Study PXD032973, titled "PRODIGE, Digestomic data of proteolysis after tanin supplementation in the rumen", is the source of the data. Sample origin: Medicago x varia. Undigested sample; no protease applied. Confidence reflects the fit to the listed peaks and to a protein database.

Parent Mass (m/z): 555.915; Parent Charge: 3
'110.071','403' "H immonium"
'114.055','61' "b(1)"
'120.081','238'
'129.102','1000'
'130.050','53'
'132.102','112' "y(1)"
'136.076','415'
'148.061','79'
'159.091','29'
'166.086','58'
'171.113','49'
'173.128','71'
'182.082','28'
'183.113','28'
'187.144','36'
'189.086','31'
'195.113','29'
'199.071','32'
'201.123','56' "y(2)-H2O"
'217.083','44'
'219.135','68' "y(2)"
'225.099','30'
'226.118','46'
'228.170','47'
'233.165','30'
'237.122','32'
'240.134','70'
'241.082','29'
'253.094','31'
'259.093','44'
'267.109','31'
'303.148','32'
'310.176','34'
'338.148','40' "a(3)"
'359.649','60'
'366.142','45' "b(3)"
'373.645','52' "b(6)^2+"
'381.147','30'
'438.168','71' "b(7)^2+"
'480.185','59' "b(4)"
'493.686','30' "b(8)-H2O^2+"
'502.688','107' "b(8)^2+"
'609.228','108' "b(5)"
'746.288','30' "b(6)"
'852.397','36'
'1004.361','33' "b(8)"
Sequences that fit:
1. [Acetyl]-ADHNEHEEVKSESL | 0.99
Modifications: acetylation on the N-terminus; Molecular formula: C68H104N20O29; Theoretical neutral mass: 1664.7278 Da; Bond coverage: 9 of 13; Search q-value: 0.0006; Stretches of unproven order: D2-H3, V9-E12